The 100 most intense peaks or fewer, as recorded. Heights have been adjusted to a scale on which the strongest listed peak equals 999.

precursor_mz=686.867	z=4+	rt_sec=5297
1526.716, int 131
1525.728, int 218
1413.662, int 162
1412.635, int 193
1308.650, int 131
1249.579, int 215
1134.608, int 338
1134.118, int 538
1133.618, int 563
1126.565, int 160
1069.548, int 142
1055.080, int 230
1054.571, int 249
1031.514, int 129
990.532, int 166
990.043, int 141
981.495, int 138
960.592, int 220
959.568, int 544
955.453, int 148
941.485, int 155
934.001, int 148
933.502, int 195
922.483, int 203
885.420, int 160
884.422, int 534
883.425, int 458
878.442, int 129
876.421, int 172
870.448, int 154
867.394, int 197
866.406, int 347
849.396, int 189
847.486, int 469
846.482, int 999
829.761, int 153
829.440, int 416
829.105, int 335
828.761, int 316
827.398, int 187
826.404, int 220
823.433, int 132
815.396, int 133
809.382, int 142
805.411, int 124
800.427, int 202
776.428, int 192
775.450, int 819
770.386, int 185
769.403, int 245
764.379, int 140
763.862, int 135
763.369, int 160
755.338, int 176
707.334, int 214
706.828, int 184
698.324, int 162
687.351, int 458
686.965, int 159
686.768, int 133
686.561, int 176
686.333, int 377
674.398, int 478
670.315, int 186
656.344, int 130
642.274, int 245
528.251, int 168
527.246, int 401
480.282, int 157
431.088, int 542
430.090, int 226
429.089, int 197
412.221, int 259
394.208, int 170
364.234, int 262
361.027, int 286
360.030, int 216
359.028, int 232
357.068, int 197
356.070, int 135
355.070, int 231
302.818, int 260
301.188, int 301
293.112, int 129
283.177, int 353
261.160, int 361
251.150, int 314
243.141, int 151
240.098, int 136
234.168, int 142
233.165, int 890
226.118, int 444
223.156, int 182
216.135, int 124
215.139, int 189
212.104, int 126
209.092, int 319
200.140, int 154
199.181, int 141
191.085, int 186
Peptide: IFSMGTELTRPFEYLLATGNLRSK (probable)
Modifications: none
Molecular formula: C124H198N32O36S
Calculated mass: 2743.4367 Da
Explained intensity: 30%
Species: Mus musculus
Observed mass: 2743.439 Da
Order not shown by the fragments: I1-F2, S3-M4, G5-T6, T9-L15, G19-K24
Peak identities:
* 674.398 = y6
* 775.450 = y7
* 846.482 = y8
* 959.568 = y9
* 480.282 = y9++
* 933.502 = y16++
* 990.043 = y17++
* 1054.571 = y18++
* 1133.618 = y20++
* 828.761 = y22+++
* 261.160 = b2
* 216.135 = y2-H2O
* 941.485 = b16-NH3++
* 233.165 = a2
* 234.168 = a2 M+1
* 847.486 = y8 M+1
* 934.001 = y16++ M+1
* 1055.080 = y18++ M+1
* 1134.118 = y20++ M+1

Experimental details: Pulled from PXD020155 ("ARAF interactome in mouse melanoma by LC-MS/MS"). The sample material stems from Mus musculus. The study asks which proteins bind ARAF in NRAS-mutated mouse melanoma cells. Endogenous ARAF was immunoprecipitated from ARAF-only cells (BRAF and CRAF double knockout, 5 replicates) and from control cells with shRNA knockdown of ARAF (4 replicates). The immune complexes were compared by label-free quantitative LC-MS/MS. Experimental condition: strain: NRAS-mutated mouse melanoma cells; material: cultured melanoma cells; medium: HAM F-12 with 10% fetal bovine serum; extract: anti-ARAF immunoprecipitation, on-bead tryptic digest. The sample was digested using trypsin. The instrument in this experiment was Q Exactive HF-X; ions were fragmented by HCD.